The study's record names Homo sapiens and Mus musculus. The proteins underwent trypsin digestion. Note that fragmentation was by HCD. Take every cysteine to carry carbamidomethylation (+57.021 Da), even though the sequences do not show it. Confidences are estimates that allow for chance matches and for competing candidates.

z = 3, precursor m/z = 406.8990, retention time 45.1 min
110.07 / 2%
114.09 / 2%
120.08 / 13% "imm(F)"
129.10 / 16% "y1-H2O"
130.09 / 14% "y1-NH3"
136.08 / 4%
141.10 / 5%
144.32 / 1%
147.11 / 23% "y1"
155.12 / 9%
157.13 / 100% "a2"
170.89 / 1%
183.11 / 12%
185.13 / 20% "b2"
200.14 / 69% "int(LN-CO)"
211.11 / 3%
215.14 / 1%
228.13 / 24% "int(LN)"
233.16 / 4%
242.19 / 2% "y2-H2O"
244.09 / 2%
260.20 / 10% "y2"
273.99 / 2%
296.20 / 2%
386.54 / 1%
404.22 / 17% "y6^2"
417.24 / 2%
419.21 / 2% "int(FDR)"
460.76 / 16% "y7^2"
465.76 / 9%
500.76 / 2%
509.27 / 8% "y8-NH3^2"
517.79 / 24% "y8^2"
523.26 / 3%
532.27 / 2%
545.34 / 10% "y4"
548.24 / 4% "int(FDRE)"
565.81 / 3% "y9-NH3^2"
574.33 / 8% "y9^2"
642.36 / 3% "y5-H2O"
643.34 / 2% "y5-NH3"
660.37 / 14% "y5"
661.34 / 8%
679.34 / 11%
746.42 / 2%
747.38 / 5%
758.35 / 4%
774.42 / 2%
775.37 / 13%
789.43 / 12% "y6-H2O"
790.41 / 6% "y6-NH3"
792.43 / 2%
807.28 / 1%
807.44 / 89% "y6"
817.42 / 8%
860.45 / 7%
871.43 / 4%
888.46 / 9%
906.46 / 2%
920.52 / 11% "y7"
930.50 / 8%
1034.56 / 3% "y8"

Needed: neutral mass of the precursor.
That works out to 1217.675 Da: (m/z − 1.00728) × 3.

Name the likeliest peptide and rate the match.
1) ALNIFDRELK, probability 0.99